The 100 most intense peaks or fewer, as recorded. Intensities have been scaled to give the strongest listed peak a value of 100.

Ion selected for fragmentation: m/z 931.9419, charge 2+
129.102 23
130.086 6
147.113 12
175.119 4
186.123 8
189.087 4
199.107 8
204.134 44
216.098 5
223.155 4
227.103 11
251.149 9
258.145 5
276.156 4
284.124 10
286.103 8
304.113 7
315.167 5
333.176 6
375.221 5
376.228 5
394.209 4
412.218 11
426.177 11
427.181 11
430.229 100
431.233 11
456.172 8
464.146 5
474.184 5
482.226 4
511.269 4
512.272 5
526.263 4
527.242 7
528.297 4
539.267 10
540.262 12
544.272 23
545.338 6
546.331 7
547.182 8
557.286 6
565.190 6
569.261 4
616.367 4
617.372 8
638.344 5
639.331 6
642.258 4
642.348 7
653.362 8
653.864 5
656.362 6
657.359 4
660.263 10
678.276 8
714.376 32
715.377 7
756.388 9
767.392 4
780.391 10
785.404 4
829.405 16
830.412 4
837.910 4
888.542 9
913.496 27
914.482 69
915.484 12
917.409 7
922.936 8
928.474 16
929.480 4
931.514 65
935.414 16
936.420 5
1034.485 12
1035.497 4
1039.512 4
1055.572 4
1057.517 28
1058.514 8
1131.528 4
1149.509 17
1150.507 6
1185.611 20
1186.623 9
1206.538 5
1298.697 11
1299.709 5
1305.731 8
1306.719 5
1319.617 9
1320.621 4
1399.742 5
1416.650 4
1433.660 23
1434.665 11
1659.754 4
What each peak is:
mz,ion
147.113,y1+ +K
204.134,y2+ +G
333.176,y3+ +E
430.229,y4+ +P
544.272,y5+ +N
714.376,y7+ +GL
829.405,y8+ +D
928.474,y9+ +V
1057.517,y10+ +E
1185.611,y11+ +K
1298.697,y12+ +L
1399.742,y13+ +T
780.391,y14++ +C(+57.02)
837.910,y15++ +D
189.087,b2+ +TS
304.113,b3+ +D
464.146,b4+ +C(+57.02)
565.190,b5+ +T
678.276,b6+ +L
935.414,b8+ +KE
1034.485,b9+ +V
1149.509,b10+ +D
1206.538,b11+ +G
1319.617,b12+ +L
1433.660,b13+ +N
1659.754,b15+ +PE
129.102,y1-H2O+
130.086,y1-NH3+
186.123,y2-H2O+
315.167,y3-H2O+
412.218,y4-H2O+
526.263,y5-H2O+
527.242,y5-NH3+
1039.512,y10-H2O+
286.103,b3-H2O+
547.182,b5-H2O+
660.263,b6-H2O+
917.409,b8-H2O+
922.936,p-H2O++
199.107,int(PE-CO)
227.103,int(PE)
258.145,int(KE)
284.124,int(PEG)
431.233,y4+ isotope
715.377,y7+ isotope
830.412,y8+ isotope
929.480,y9+ isotope
936.420,b8+ isotope
1035.497,b9+ isotope
1058.514,y10+ isotope
1150.507,b10+ isotope
1186.623,y11+ isotope
1299.709,y12+ isotope
1320.621,b12+ isotope
1434.665,b13+ isotope
Possible sequences:
#1 TSDC(+57.02)TLKEVDGLNPEGK	confident, 99%
PTMs: carbamidomethylation on C4
Elemental formula: C76H127N21O31S
Error: -1.9 ppm
Matched intensity: 62%
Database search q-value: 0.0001
Neutral mass: 1861.869 Da

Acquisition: Proteolysis: trypsin.